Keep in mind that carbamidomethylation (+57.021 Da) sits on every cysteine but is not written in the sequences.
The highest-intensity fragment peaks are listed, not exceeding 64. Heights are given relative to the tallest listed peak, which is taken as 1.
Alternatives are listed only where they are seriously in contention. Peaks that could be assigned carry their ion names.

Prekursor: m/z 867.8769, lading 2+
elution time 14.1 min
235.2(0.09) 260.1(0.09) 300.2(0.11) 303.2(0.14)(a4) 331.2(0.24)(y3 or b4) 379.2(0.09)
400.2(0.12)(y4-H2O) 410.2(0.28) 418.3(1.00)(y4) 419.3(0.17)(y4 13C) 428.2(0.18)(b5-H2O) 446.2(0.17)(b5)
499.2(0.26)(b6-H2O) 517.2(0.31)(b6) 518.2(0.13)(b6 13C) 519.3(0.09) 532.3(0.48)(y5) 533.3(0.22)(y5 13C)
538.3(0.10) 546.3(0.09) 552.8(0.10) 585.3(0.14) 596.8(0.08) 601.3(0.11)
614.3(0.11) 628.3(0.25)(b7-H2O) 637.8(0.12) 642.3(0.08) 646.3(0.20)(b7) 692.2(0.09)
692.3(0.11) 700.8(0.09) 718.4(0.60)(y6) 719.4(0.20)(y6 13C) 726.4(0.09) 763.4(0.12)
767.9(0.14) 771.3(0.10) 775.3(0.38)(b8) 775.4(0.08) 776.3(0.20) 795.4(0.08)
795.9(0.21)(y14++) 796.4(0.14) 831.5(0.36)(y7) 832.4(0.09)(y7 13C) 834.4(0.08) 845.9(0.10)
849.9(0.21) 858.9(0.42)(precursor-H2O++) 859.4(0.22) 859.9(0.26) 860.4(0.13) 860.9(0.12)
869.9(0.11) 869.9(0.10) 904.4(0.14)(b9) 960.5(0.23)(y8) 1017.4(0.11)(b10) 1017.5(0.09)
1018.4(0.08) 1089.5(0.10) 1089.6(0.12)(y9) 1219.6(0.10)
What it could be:
1) GSGEDAEEELWNSPSK 0.99
Elemental formula: C72H107N19O31
Precursor error: +0.7 ppm
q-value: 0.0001
From protein: Protein MLP2 (MLP2, P40457)
Protein positions: 1500-1515
Observed mass: 1733.739 Da

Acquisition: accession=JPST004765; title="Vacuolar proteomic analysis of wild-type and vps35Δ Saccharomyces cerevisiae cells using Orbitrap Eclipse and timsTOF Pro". Taxonomy: Saccharomyces cerevisiae. Recorded for this sample: strain: BY4741; material: isolated vacuoles; genotype: vps35 deletion; time: stationary phase. Proteins were digested with trypsin. Low-resolution MS/MS; allow 0.5 m/z on fragment masses.